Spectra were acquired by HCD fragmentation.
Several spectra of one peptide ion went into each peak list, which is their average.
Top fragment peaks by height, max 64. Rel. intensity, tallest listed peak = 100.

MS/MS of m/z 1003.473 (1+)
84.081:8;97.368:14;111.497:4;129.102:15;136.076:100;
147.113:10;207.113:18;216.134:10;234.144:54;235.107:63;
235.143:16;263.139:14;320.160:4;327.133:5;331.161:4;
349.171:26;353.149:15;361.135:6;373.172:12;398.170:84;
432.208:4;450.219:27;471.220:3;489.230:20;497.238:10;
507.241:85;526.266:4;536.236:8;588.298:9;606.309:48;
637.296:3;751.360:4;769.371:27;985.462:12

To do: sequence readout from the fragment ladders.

Precursor m/z 1003.473, charge 1+, neutral mass 1002.466 Da.

y ladder, read from the C-terminal end, beginning with water plus a proton (19.018):
y1 147.113: +128.095 = K
y2 234.144: +87.031 = S
y3 349.171: +115.027 = D
y4 450.219: +101.048 = T
y5 507.241: +57.022 = G
y6 606.309: +99.068 = V
y7 769.371: +163.062 = Y
Interval from the last y ion to the full peptide (MH+): 234.10 = possibly A + Y, or F + S, or H + P

b ions read from the N-terminal end; the starting point is a proton (1.007):
b2 235.107: +234.100 = possibly A + Y, or F + S, or H + P
b3 398.170: +163.063 = Y
b4 497.238: +99.068 = V

That gives <234.100>YVGTDSK; these steps do not settle the rest.

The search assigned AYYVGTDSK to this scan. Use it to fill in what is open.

234.100 Da is AY, whose residues add up to 234.100.
Calculated mass 1002.466 Da; observed 1002.466 Da.

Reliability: confident
Explained peaks: 84.08 (imm K-NH3), 129.10 (y1-H2O), 136.08 (imm Y), 147.11 (y1), 207.11 (a2), 216.13 (y2-H2O), 234.14 (y2), 235.11 (b2), 235.14 (int(YV-CO)), 263.14 (int(YV)), 320.16 (int(YVG)), 327.13 (int(YY)), 331.16 (y3-H2O), 349.17 (y3), 361.14 (int(GTDS)), 373.17 (int(VGTD)), 398.17 (b3), 432.21 (y4-H2O), 450.22 (y4), 489.23 (y5-H2O), 497.24 (b4), 507.24 (y5), 588.30 (y6-H2O), 606.31 (y6), 637.30 (b6-H2O), 751.36 (y7-H2O), 769.37 (y7), 985.46 (prec-H2O)